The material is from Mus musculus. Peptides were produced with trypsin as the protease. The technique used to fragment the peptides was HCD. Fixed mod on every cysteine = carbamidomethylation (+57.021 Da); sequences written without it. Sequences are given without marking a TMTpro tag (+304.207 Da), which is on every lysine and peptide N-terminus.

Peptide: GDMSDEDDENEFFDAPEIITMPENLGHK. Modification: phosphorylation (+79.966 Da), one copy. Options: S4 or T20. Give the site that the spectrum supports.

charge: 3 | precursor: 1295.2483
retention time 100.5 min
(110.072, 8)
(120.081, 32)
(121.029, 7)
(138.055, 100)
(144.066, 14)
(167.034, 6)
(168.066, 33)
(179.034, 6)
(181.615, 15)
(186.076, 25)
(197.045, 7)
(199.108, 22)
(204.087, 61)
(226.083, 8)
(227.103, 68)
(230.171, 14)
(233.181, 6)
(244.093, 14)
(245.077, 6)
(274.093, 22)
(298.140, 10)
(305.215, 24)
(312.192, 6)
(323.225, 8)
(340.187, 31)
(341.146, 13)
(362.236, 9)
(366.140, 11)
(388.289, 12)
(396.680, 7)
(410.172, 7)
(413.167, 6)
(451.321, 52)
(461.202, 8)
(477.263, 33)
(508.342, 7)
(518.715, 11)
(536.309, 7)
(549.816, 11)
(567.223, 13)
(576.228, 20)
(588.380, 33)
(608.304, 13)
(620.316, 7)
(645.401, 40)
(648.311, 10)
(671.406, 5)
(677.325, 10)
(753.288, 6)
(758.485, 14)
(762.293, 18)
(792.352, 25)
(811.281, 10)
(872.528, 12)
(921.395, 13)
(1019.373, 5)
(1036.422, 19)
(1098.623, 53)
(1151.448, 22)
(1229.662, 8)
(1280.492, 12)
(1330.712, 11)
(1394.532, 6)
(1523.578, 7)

So it is S4: GDMS(ph)DEDDENEFFDAPEIITMPENLGHK. A modification at S4 accounts for b6 at 1019.373 and y9 at 1330.712, whereas one at T20 does not.

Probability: 0.99
Annotated peaks:
ion	m/z
imm H	110.072
imm F	120.081
APE internal	298.140
whole tag	305.215
PEI internal	340.187
PEN internal	341.146
b1	362.236
FFD internal	410.172
DAPE internal	413.167
y1	451.321
b2	477.263
y7(2+)	549.816
y2	588.380
b3	608.304
y3	645.401
PENLGH internal	648.311
b4-H3PO4	677.325
y4	758.485
b5-H3PO4	792.352
y5	872.528
b6-H3PO4	921.395
b6	1019.373
b7-H3PO4	1036.422
y7	1098.623
b8-H3PO4	1151.448
y8	1229.662
b9-H3PO4	1280.492
y9	1330.712
b10-H3PO4	1394.532
b11-H3PO4	1523.578